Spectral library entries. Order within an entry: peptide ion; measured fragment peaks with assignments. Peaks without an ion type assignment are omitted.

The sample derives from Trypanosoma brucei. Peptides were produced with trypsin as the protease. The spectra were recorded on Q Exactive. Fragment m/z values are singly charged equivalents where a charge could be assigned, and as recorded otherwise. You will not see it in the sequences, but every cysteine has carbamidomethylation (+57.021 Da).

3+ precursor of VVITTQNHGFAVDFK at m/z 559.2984
(171.149 100) a2
(294.182 81) y2
(129.103 72) y1-H2O
(199.144 47) b2
(120.081 43) F immonium
(1477.744 40) y13
(1364.660 33) y12
(147.113 32) y1
(783.404 22) y7
(110.072 21) H immonium
(1263.614 19) y11
(130.087 18) y1-NH3
(409.210 16) y3
(920.467 12) y8
(1145.544 10) y10-NH3
(101.072 8) Q immonium
(1346.644 7) y12-H2O
How sure: very high

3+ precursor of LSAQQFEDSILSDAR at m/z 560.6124
(246.156 100) y2
(448.216 66) y4
(120.081 34) F immonium
(201.124 21) b2
(175.119 20) y1
(173.129 19) a2
(102.056 17) E immonium
(876.443 16) y8
(361.183 15) y3
(988.435 13) b9-H2O
(528.278 13) b5
(674.386 12) y6
(675.348 11) b6
(257.123 10) int. QQ
(761.417 10) y7
(101.071 9) Q immonium
(277.118 7) int. FE
(159.077 7) int. SA
(187.072 6) int. DA
(400.220 6) b4
(281.154 6) y5²⁺
(183.112 6) b2-H2O
(158.093 6) y1-NH3
(919.410 6) b8
(199.181 6) int. IL-CO
(392.145 6) int. FED
(200.103 5) int. AQ
(1006.452 5) b9
(254.150 5) b3-H2O
(229.133 5) y2-NH3
(511.254 4) b5-NH3
(287.135 4) int. SAQ
(141.066 4) int. SA-H2O
(415.196 4) int. SAQQ
(520.207 4) int. QFED
(328.161 4) int. AQQ
(658.318 4) b6-NH3
(227.176 4) int. IL
How sure: very high

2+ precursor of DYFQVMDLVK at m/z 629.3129
(251.103 100) a2
(120.081 92) F immonium
(136.076 46) Y immonium
(704.404 29) y6
(279.098 29) b2
(605.331 23) y5
(979.526 22) y8
(276.134 22) int. FQ
(815.425 22) y7-NH3
(832.460 16) y7
(129.102 15) y1-H2O
(147.113 13) y1
(130.087 8) y1-NH3
(474.291 8) y4
(201.123 5) int. DL-CO
(459.228 5) int. VMDL
(246.182 5) y2
(228.133 4) int. QV
(359.265 4) y3
(229.118 4) int. DL
(360.158 4) int. MDL
(375.204 4) int. FQV
How sure: very high

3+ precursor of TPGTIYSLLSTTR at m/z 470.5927
(464.247 100) y4
(577.332 49) y5
(173.129 40) int. SL-CO
(201.124 35) int. SL
(702.347 20) b7-H2O
(314.208 19) int. SLL
(175.119 17) y1
(136.076 16) Y immonium
(377.215 16) y3
(452.251 9) b5-H2O
(815.431 9) b8-H2O
(171.113 8) a2
(720.358 8) b7
(238.119 6) b3-H2O
(256.128 6) b3
(690.417 6) y6
(259.141 6) y2-NH3
(559.321 6) y5-H2O
(357.178 6) b4
(777.449 5) y7
(369.214 5) int. PGTI
(447.223 5) y4-NH3
(276.167 5) y2
(532.278 4) int. PGTIY
(833.442 4) b8
(339.166 4) b4-H2O
(158.093 4) y1-NH3
(615.314 4) b6-H2O
(199.181 3) int. LL-CO
(446.236 3) y4-H2O
(633.326 3) b6
(227.177 2) int. LL
How sure: very high